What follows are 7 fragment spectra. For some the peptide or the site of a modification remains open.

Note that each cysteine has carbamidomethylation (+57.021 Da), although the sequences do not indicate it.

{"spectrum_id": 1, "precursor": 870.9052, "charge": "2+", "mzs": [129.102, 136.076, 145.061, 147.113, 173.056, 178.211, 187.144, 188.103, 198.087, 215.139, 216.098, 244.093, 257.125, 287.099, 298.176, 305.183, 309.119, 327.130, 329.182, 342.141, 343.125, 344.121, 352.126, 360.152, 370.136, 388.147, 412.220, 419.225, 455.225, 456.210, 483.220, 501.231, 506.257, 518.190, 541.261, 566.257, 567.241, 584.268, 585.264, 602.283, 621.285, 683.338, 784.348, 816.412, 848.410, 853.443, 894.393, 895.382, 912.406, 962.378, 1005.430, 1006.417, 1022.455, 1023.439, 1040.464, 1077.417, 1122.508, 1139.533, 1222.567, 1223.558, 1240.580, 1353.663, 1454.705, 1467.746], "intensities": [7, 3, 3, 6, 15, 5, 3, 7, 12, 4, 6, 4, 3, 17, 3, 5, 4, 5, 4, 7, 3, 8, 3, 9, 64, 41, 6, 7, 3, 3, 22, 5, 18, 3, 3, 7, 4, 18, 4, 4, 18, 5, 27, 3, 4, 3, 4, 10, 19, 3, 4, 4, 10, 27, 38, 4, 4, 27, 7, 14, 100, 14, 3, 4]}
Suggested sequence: (ac)-EN(deam)TITVQQYDSNGTK
Estimated confidence: 90%
Other contenders: none found
Identified fragments: 129.102 = y1-H2O | 136.076 = Imm-Y | 147.113 = y1 | 187.144 = int. TI-CO | 215.139 = int. TI | 257.125 = int. QQ | 305.183 = y3 | 329.182 = int. TVQ | 360.152 = int. SNGT | 419.225 = y4 | 506.257 = y5 | 621.285 = y6 | 784.348 = y7 | 894.393 = y8-H2O | 895.382 = y8-NH3 | 912.406 = y8 | 1022.455 = y9-H2O | 1023.439 = y9-NH3 | 1040.464 = y9 | 1122.508 = y10-NH3 | 1139.533 = y10 | 1222.567 = y11-H2O | 1223.558 = y11-NH3 | 1240.580 = y11 | 1353.663 = y12 | 1454.705 = y13

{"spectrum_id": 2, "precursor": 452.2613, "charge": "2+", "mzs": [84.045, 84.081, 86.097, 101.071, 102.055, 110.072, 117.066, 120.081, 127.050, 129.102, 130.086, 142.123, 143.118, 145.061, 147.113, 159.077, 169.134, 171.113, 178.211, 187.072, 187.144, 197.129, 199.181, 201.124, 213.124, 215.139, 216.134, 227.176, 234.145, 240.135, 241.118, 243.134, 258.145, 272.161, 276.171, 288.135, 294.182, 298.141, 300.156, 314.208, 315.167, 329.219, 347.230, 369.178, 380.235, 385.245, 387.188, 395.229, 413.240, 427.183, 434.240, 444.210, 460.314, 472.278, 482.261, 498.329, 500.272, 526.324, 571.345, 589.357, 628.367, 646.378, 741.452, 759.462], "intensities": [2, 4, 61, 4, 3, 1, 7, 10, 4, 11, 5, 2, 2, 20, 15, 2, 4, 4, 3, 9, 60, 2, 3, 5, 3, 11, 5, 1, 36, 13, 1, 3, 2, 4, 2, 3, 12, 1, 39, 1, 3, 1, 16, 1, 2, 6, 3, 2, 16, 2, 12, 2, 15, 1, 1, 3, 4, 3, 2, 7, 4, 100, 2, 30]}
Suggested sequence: (ac)-TLGELISK selected as M+1
Estimated confidence: 90%
Other contenders: none found
Identified fragments: 84.045 = Imm-E-H2O | 84.081 = Imm-K-NH3 | 86.097 = Imm-L/I | 102.055 = Imm-E | 129.102 = y1-H2O | 130.086 = y1-NH3 | 143.118 = int. LG-CO | 147.113 = y1 | 159.077 = int. GE-CO | 171.113 = int. LG | 187.072 = int. GE | 199.181 = int. LI-CO | 201.124 = int. IS | 215.139 = int. EL-CO | 216.134 = y2-H2O | 227.176 = int. LI | 234.145 = y2 | 243.134 = int. EL | 300.156 = int. LGE | 314.208 = int. LIS | 329.219 = y3-H2O | 347.230 = y3 | 380.235 = y7^2+ | 413.240 = int. LGEL | 460.314 = y4 | 571.345 = y5-H2O | 589.357 = y5 | 628.367 = y6-H2O | 646.378 = y6 | 741.452 = y7-H2O | 759.462 = y7

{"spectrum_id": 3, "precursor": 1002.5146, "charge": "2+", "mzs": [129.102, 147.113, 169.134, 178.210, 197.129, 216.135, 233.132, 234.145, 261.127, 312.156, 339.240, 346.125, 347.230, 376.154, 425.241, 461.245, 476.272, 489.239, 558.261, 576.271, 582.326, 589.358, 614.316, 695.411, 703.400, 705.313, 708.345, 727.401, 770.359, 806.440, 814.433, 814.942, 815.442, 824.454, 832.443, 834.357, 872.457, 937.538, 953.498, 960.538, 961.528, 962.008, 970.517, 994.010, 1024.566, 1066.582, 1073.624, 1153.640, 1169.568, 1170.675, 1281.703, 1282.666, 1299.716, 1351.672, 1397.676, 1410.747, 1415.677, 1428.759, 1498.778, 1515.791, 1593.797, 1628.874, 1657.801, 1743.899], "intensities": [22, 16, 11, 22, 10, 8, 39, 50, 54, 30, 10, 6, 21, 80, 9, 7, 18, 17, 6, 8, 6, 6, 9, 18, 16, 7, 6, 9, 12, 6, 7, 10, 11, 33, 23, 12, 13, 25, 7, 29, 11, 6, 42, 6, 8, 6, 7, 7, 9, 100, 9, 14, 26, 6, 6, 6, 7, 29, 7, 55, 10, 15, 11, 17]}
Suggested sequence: M(ox)LDLSEEPIKENIEISK
Estimated confidence: 99%
Other contenders: none found
Identified fragments: 129.102 = y1-H2O | 147.113 = y1 | 197.129 = b2-CH4SO | 216.135 = y2-H2O | 233.132 = a2 | 234.145 = y2 | 261.127 = b2 | 312.156 = b3-CH4SO | 339.240 = int. PIK | 346.125 = int. SEE | 347.230 = y3 | 376.154 = b3 | 425.241 = b4-CH4SO | 461.245 = a4 | 476.272 = y4 | 489.239 = b4 | 558.261 = b5-H2O | 576.271 = b5 | 582.326 = int. PIKEN | 589.358 = y5 | 695.411 = int. PIKENI | 703.400 = y6 | 705.313 = b6 | 708.345 = b12^2+ | 770.359 = b7-CH4SO | 814.433 = y7-H2O | 814.942 = y14^2+ | 815.442 = y14^2+ M+1 | 832.443 = y7 | 834.357 = b7 | 872.457 = y15^2+ | 960.538 = y8 | 961.528 = y8 M+1 | 970.517 = parent-CH4SO^2+ | 994.010 = parent-NH3^2+ | 1073.624 = y9 | 1153.640 = y10-NH3 | 1170.675 = y10 | 1281.703 = y11-H2O | 1299.716 = y11 | 1351.672 = b12-CH4SO | 1397.676 = b12-H2O | 1410.747 = y12-H2O | 1415.677 = b12 | 1428.759 = y12 | 1498.778 = y13-NH3 | 1515.791 = y13 | 1593.797 = b14-CH4SO | 1628.874 = y14 | 1657.801 = b14 | 1743.899 = y15

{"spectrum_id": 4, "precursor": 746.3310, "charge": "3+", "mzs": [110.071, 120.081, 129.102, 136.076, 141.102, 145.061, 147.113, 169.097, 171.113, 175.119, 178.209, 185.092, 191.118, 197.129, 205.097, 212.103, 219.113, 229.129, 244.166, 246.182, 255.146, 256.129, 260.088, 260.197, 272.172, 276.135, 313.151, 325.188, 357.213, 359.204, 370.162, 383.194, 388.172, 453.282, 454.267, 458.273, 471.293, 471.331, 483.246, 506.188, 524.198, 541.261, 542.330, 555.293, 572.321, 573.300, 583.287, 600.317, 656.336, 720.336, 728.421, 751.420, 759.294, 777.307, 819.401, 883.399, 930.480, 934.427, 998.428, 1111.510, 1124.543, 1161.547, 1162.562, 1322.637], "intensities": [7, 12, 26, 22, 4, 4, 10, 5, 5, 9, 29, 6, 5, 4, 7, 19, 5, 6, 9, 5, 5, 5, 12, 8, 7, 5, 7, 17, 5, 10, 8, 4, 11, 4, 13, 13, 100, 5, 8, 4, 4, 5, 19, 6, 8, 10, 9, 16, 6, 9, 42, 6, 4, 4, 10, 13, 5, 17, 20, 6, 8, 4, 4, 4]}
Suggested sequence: SGDYTTTSPTNIDYM(ox)DVSPR selected as M+1
Estimated confidence: 99%
Other contenders: none found
Identified fragments: 136.076 = Imm-Y | 145.061 = b2 | 175.119 = y1 | 255.146 = y2-NH3 | 260.088 = b3 | 272.172 = y2 | 313.151 = int. PTN | 359.204 = y3 | 458.273 = y4 | 506.188 = b5-H2O | 524.198 = b5 | 541.261 = int. PTNID | 555.293 = y5-H2O | 573.300 = y5 | 656.336 = y6-CH4SO | 720.336 = y6 | 819.401 = y7-CH4SO | 883.399 = y7 | 934.427 = y8-CH4SO | 998.428 = y8 | 1111.510 = y9 | 1161.547 = y10-CH4SO | 1162.562 = y10-CH4SO M+1

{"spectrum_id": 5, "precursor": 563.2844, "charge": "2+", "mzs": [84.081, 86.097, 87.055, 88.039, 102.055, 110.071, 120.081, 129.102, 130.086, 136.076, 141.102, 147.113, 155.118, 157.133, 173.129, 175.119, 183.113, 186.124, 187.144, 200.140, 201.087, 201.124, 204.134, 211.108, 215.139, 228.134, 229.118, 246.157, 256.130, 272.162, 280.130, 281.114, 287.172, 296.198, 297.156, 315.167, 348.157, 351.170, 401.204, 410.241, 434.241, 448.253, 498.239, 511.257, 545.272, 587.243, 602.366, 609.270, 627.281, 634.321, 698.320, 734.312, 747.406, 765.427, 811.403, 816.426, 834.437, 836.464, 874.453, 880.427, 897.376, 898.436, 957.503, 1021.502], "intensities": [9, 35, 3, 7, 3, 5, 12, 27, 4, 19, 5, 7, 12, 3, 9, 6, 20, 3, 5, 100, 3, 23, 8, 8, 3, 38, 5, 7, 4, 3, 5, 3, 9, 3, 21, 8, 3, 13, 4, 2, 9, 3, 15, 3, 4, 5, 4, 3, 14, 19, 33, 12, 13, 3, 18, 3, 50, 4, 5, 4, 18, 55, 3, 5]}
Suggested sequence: NLSLAEFM(ox)GK
Estimated confidence: 99%
Other contenders: none found
Identified fragments: 84.081 = Imm-K-NH3 | 86.097 = Imm-L/I | 87.055 = a1 | 102.055 = Imm-E | 120.081 = Imm-F | 129.102 = y1-H2O | 130.086 = y1-NH3 | 147.113 = y1 | 173.129 = int. LS-CO | 183.113 = int. LS-H2O | 186.124 = y2-H2O | 200.140 = a2 | 201.087 = int. AE | 201.124 = int. LS | 204.134 = y2 | 211.108 = b2-NH3 | 228.134 = b2 | 272.162 = int. SLA | 287.172 = a3 | 297.156 = b3-H2O | 315.167 = b3 | 348.157 = int. AEF | 351.170 = y3 | 401.204 = int. SLAE | 410.241 = b4-H2O | 434.241 = y4-CH4SO | 498.239 = y4 | 609.270 = y5-H2O | 627.281 = y5 | 634.321 = y6-CH4SO | 698.320 = y6 | 747.406 = y7-CH4SO | 811.403 = y7 | 834.437 = y8-CH4SO | 880.427 = y8-H2O | 898.436 = y8

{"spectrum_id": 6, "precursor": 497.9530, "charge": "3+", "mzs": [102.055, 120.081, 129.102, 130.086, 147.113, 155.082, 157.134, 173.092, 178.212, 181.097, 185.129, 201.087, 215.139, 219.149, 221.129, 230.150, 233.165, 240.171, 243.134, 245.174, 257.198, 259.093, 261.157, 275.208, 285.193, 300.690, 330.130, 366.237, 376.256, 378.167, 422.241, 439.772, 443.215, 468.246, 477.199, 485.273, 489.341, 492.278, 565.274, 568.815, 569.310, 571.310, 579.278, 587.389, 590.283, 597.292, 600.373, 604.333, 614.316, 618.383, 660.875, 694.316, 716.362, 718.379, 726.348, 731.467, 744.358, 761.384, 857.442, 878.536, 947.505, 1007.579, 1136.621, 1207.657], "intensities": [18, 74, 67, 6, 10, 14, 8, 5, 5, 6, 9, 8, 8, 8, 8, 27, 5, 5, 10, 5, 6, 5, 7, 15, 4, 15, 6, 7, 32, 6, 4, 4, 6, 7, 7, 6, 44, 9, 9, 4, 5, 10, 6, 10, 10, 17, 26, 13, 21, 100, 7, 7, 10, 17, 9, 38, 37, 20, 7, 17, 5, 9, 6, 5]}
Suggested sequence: none found

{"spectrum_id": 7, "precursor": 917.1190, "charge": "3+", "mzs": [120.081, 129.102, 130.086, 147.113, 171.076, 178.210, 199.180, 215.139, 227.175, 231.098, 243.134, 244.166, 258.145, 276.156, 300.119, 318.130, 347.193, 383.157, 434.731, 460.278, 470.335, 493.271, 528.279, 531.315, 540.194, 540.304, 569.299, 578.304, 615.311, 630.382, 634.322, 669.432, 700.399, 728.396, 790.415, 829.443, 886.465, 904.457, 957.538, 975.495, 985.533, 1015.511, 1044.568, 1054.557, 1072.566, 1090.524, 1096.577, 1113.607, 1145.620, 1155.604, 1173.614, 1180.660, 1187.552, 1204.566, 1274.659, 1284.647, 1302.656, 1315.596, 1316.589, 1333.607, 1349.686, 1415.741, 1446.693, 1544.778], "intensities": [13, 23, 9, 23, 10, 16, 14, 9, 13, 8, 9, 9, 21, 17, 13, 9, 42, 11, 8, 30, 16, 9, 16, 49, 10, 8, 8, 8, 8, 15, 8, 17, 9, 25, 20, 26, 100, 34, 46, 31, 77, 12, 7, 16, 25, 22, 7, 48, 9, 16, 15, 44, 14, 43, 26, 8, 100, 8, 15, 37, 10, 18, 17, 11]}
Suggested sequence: ERLESLTGVSTEIENDANCVALAEK selected as M+1
Estimated confidence: 99%
Other contenders: none found
Identified fragments: 129.102 = y1-H2O | 130.086 = y1-NH3 | 147.113 = y1 | 215.139 = int. LT | 231.098 = int. TE | 243.134 = int. LE | 258.145 = y2-H2O | 276.156 = y2 | 300.119 = int. STE-H2O | 318.130 = int. STE | 347.193 = y3 | 434.731 = b8-H2O^2+ | 460.278 = y4 | 493.271 = b9^2+ | 528.279 = b4 | 531.315 = y5 | 578.304 = b11-H2O^2+ | 615.311 = b5 | 630.382 = y6 | 700.399 = a6 | 728.396 = b6 | 790.415 = y7 | 829.443 = b7 | 886.465 = b8 | 904.457 = y8 | 957.538 = a9 | 975.495 = y9 | 985.533 = b9 | 1044.568 = a10 | 1054.557 = b10-H2O | 1072.566 = b10 | 1090.524 = y10 | 1145.620 = a11 | 1155.604 = b11-H2O | 1173.614 = b11 | 1204.566 = y11 | 1274.659 = a12 | 1284.647 = b12-H2O | 1302.656 = b12 | 1315.596 = y12-H2O | 1316.589 = y12-NH3 | 1333.607 = y12 | 1415.741 = b13 | 1446.693 = y13 | 1544.778 = b14

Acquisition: In terms of species, the sample is from Borreliella burgdorferi. Proteome resource for common Borrelia burgdorferi isolates, built from total proteome, secretome and membrane proteome datasets of laboratory and infective isolates grown under different conditions. These runs cover B31 in stationary phase, surface-biotinylated membrane proteome of B31-5A4, and a high pH fractionated total proteome of B31-5A4.